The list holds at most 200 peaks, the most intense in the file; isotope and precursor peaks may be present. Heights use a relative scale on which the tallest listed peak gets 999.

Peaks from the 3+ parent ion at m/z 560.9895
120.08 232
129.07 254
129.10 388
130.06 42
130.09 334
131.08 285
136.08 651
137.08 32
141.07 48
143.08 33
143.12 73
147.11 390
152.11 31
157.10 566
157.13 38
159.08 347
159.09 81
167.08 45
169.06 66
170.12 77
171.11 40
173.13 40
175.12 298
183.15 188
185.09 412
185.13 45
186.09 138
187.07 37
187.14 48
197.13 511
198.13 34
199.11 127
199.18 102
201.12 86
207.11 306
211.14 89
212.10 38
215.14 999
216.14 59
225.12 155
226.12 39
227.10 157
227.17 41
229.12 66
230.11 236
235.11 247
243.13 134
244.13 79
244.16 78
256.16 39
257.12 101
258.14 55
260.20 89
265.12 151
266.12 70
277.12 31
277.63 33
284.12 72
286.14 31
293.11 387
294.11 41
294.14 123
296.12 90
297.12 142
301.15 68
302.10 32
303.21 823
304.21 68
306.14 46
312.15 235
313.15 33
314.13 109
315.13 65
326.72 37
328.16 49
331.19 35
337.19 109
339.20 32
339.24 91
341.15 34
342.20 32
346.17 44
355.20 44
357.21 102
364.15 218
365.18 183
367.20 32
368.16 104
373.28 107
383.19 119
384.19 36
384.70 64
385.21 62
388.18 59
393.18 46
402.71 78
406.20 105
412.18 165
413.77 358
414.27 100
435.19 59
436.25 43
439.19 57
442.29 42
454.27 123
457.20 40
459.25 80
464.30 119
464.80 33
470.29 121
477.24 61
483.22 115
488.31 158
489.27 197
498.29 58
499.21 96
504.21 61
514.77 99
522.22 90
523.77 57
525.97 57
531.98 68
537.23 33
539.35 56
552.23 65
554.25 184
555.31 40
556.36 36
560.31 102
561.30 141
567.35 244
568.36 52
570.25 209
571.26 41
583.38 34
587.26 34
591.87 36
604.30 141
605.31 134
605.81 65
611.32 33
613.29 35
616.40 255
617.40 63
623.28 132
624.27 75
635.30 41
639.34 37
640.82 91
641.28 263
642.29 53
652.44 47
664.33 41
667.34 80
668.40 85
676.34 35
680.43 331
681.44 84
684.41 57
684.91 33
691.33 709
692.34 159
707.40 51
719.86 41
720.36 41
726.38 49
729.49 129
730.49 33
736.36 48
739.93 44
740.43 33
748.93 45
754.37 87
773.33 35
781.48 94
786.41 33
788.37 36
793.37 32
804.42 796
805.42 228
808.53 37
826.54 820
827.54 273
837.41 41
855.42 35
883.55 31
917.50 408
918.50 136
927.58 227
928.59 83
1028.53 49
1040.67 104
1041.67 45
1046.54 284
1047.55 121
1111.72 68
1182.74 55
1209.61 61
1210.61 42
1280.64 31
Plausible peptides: {"SPEGQAALTPIKDLIK": "99%"}
Modified residues: none
Theoretical neutral mass: 1679.9458 Da
Error: +0.5 ppm
Bonds covered: 14 of 15
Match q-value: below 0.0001
Precursor neutral mass: 1679.947 Da
Order not shown by the fragments: G4-Q5
Peaks accounted for: 129.10 y1-H2O | 130.09 y1-NH3 | 147.11 y1 | 157.10 a2 | 167.08 b2-H2O | 185.09 b2 | 187.14 y3^2+ | 256.16 int. AAL | 257.12 int. GQA | 260.20 y2 | 284.12 int. PEG | 286.14 a3 | 296.12 b3-H2O | 297.12 int. EGQ-H2O | 314.13 b3 | 315.13 int. EGQ | 328.16 int. GQAA | 339.24 int. PIK | 342.20 int. DLI | 357.21 int. IKD | 373.28 y3 | 412.18 int. PEGQ | 413.77 y7^2+ | 414.27 y7^2+ isotope | 464.30 y8^2+ | 464.80 y8^2+ isotope | 470.29 y4-H2O | 483.22 int. PEGQA | 488.31 y4 | 499.21 b5 | 531.98 y15^3+ | 552.23 b6-H2O | 554.25 int. PEGQAA | 555.31 p-NH3^3+ | 556.36 y10^2+ | 567.35 int. PIKDL | 568.36 int. PIKDL isotope | 570.25 b6 | 591.87 y11^2+ | 613.29 a7 | 616.40 y5 | 617.40 y5 isotope | 623.28 b7-H2O | 641.28 b7 | 680.43 int. PIKDLI | 681.44 int. PIKDLI isotope | 684.41 y13^2+ | 684.91 y13^2+ isotope | 729.49 y6 | 730.49 y6 isotope | 736.36 b8-H2O | 739.93 y14-H2O^2+ | 740.43 y14-H2O^2+ isotope | 748.93 y14^2+ | 754.37 b8 | 808.53 y7-H2O | 826.54 y7 | 827.54 y7 isotope | 837.41 b9-H2O | 855.42 b9 | 927.58 y8 | 928.59 y8 isotope | 1040.67 y9 | 1041.67 y9 isotope | 1182.74 y11
Probable second peptide in the scan: EISAAYEILSDADKR [z=3] - 175.12 y1 | 243.13 b2 | 303.21 y2 | 489.27 y4 | 604.30 y5 | 635.30 b6 | 691.33 y6 | 804.42 y7 | 917.50 y8 | 1046.54 y9 | 1209.61 y10 | 1280.64 y11

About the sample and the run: The sample was taken from Phaeodactylum tricornutum. Sample conditions: material: cells. Peptides were generated by digestion with trypsin. Measured on Q Exactive Plus.